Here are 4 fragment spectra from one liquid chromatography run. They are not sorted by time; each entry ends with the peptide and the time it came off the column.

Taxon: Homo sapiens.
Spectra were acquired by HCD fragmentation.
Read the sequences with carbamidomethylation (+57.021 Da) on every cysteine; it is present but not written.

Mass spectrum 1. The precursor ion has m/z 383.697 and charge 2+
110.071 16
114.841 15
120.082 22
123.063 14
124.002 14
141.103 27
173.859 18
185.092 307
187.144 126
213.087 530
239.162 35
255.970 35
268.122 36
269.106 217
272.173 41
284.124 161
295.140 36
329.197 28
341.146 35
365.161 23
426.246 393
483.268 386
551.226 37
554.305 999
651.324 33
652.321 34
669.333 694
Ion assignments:
272.173,y(2) +PR
329.197,y(3) +G
426.246,y(4) +P
483.268,y(5) +G
554.305,y(6) +A
669.333,y(7) +D
213.087,b(2) +PD
284.124,b(3) +A
341.146,b(4) +G
651.324,y(7)-H2O
185.092,a(2)
Candidate: PDAGPGPR (prob. 99%)
RT (min): 14.1

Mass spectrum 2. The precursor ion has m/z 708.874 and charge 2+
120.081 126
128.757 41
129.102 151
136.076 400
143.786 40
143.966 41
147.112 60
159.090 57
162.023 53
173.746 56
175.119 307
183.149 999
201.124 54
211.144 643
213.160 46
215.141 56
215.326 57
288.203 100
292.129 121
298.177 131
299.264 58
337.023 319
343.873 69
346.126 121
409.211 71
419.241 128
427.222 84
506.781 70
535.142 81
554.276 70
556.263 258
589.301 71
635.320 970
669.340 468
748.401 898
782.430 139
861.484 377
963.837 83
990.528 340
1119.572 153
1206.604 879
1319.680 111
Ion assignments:
175.119,y(1) +R
288.203,y(2) +I
419.241,y(3) +M
635.320,y(5) +SE
748.401,y(6) +I
861.484,y(7) +L
990.528,y(8) +E
1119.572,y(9) +E
1206.604,y(10) +S
1319.680,y(11) +L
211.144,b(2) +PL
298.177,b(3) +S
427.222,b(4) +E
556.263,b(5) +E
669.340,b(6) +L
782.430,b(7) +I
409.211,b(4)-H2O
183.149,a(2)
201.124,LS internal
346.126,SEE internal
Candidate: PLSEELISEMIR (prob. 99%)
RT (min): 52.1

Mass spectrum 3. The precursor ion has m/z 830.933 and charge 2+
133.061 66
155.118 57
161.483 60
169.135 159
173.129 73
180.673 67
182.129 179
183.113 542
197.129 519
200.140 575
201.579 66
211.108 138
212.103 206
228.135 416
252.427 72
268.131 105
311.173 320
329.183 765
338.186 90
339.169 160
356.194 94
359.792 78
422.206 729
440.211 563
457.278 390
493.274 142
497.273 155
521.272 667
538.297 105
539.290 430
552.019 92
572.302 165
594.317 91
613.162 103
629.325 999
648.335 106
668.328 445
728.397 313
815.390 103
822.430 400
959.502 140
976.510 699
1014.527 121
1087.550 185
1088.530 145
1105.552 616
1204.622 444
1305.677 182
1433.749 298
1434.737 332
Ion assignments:
133.061,y(1) +N
329.183,y(3) +PV
457.278,y(4) +K
572.302,y(5) +D
629.325,y(6) +G
728.397,y(7) +V
976.510,y(9) +FT
1105.552,y(10) +E
1204.622,y(11) +V
1305.677,y(12) +T
1433.749,y(14) +GA
228.135,b(2) +QV
356.194,b(4) +GA
311.173,y(3)-H2O
1087.550,y(10)-H2O
1088.530,y(10)-NH3
211.108,b(2)-NH3
268.131,b(3)-NH3
338.186,b(4)-H2O
339.169,b(4)-NH3
440.211,b(5)-NH3
538.297,b(6)-H2O
539.290,b(6)-NH3
668.328,b(7)-NH3
815.390,b(8)-NH3
1014.527,b(10)-H2O
200.140,a(2)
822.430,p-NH3 2+
169.135,PV-CO internal
197.129,PV internal
Candidate: QVGATVEFTVGDKPVN (prob. 99%)
RT (min): 39.1

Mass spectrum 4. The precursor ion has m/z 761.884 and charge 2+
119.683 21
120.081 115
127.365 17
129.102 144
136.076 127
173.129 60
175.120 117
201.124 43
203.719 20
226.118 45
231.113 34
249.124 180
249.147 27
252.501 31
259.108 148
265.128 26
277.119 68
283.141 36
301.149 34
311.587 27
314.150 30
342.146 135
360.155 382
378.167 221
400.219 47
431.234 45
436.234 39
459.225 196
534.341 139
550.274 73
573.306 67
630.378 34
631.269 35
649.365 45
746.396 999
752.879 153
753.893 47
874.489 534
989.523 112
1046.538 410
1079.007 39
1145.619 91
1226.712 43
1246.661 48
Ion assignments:
175.120,y(1) +R
436.234,y(3) +NF
550.274,y(4) +N
746.396,y(6) +PV
874.489,y(7) +K
989.523,y(8) +D
1046.538,y(9) +G
1145.619,y(10) +V
573.306,y(10) 2+
1246.661,y(11) +T
277.119,b(2) +EF
378.167,b(3) +T
259.108,b(2)-H2O
360.155,b(3)-H2O
459.225,b(4)-H2O
631.269,b(6)-H2O
249.124,a(2)
752.879,p-H2O 2+
173.129,TV-CO internal
201.124,TV internal
301.149,GDK internal
400.219,VGDK internal
120.081,imm F
Candidate: EFTVGDKPVNNFR (prob. 99%)
RT (min): 44.6